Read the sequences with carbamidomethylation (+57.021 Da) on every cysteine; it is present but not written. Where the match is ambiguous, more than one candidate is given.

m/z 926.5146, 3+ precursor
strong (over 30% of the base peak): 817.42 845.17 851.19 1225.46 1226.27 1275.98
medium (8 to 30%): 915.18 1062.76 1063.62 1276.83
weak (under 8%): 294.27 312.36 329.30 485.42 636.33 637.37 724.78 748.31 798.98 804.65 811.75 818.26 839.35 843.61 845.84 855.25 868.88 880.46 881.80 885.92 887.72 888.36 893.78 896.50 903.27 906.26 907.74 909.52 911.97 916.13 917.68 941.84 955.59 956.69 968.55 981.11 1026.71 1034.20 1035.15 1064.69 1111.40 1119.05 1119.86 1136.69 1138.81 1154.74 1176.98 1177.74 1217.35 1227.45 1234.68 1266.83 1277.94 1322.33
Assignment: VQTPDLGGQATTLEVIQAIIEDIKPK, confident, 99%
Formula: C123H209N31O41
Bonds covered: 10 of 25
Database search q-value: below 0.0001
Precursor neutral mass: 2776.522 Da
Residues the ladder does not order: G8-Q9, T11-D22, I23-K26
Fragment matches:
b3: 329.30
y4: 485.42
b6-H2O: 636.33
b6-H2O isotope: 637.37
y23(3+): 817.42
y24(3+): 851.19
y25(3+): 893.78
y16(2+): 906.26
y17(2+): 941.84
y19(2+): 1034.20
y20(2+): 1062.76
y21(2+): 1119.05
y22(2+): 1176.98
y23(2+): 1225.46
y24(2+): 1275.98

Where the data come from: Sample species: Magallana gigas. Protein cleavage by trypsin. Fragment tolerance: 0.5 m/z.